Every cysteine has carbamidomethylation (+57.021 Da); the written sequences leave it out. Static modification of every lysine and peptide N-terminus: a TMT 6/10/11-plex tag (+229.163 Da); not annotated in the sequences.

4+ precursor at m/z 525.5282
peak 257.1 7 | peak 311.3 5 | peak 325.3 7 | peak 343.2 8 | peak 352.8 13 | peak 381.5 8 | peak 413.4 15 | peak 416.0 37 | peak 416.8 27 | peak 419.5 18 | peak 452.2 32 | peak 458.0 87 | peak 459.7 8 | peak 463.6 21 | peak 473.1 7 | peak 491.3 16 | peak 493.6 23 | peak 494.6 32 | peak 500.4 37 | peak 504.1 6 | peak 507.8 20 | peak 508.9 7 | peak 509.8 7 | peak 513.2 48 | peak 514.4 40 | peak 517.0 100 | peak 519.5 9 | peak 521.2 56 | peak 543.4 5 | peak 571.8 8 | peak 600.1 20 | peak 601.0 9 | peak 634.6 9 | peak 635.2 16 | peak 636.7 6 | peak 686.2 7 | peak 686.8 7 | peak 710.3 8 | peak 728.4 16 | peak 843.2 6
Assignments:
y4^2	257.1
y3	416.0
b7^3	419.5
b8^3	458.0
b4^2	459.7
b9^3	500.4
y4	513.2
parent-H2O^4	521.2
b6^2	571.8
y5	600.1
y5 isotope	601.0
y11^2	635.2
b8^2	686.2
y6-H2O	710.3
y6	728.4
y7	843.2
Likeliest peptide: KEDSHSNDQSPQIR (prob. 0.99)
Modifications: only the fixed ones
Molecular formula: C81[13C]8H145N25[15N]2O31
Precursor mass error: +1.3 ppm
Intensity explained: 47%
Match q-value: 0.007
Protein: Echinoderm microtubule-associated protein-like 4 (Eml4, Q3UMY5)
Residues: 129-142
Measured neutral mass: 2098.084 Da
Stretches of unproven order: K1-D3, H5-S6, Q12-R14

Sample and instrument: Species in the dataset: Homo sapiens and Mus musculus. Experimental condition: material: hippocampus; tmt channels: Ubqln2 knockout and wild type littermates mixed; method: TMT10-plex SPS-MS3, Orbitrap Fusion; fraction: 11. The peptides come from proteins digested with trypsin. Method used for fragmentation: CID. Fragment m/z values are accurate only to about 0.5.